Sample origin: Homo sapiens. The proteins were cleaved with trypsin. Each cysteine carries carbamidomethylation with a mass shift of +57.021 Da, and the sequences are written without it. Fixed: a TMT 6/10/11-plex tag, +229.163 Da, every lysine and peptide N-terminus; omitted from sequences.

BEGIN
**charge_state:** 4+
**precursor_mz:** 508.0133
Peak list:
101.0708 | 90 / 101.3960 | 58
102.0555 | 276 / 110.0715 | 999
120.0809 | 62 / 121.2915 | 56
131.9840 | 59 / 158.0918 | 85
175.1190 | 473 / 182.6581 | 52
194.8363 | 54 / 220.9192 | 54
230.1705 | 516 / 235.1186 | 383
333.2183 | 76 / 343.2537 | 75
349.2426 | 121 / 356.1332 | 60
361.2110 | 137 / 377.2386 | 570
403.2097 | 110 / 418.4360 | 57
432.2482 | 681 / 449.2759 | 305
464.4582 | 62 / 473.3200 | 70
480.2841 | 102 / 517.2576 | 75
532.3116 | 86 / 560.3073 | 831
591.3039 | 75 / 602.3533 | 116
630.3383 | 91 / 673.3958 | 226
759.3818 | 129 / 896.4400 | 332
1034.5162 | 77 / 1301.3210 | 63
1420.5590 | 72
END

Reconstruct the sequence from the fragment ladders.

A neutral mass of 2028.024 Da follows from the precursor at m/z 508.0133 with charge 4+.

y ladder, starting at 19.018 for water plus a proton, read from the C-terminus:
y1 175.1190: +156.1012 = R
y3 403.2097: +228.0907 = a mass that would fit M + P, or N + N
y4 517.2576: +114.0479 = N
y5 630.3383: +113.0807 = L/I
y6 759.3818: +129.0435 = E
y7 896.4400: +137.0582 = H
From the final y ion to the whole peptide (MH+): 1132.59 = a gap (residues unknown)

b series from the N-terminal end, starting value H+ (1.007):
b1 361.2110: +360.2037 = M with the terminal +229.16
b2 432.2482: +71.0372 = A
b3 560.3073: +128.0591 = Q
b4 673.3958: +113.0885 = L/I

Across the two ladders, b 673.3958 to the complement of y 896.4400: 460.20 = a gap (residues unknown)

What the steps support is MAQL<gap 460.20>HELN<gap 228.0907>R; they leave the rest open. Each L may be isoleucine.

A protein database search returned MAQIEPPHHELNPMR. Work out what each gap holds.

460.20 Da is EPPH, whose residues add up to 460.207.
228.0907 Da is PM, whose residues add up to 228.093.
Total: 2028.024 Da calculated, 2028.024 Da from the precursor.

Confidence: near certain
Annotated peaks: 101.07 immonium Q; 102.06 immonium E; 110.07 immonium H; 158.09 y1-NH3; 175.12 y1; 230.17 whole tag; 235.12 internal-PH; 333.22 a1; 361.21 b1; 403.21 y3; 432.25 b2; 517.26 y4; 532.31 a3; 560.31 b3; 630.34 y5; 673.40 b4; 759.38 y6; 896.44 y7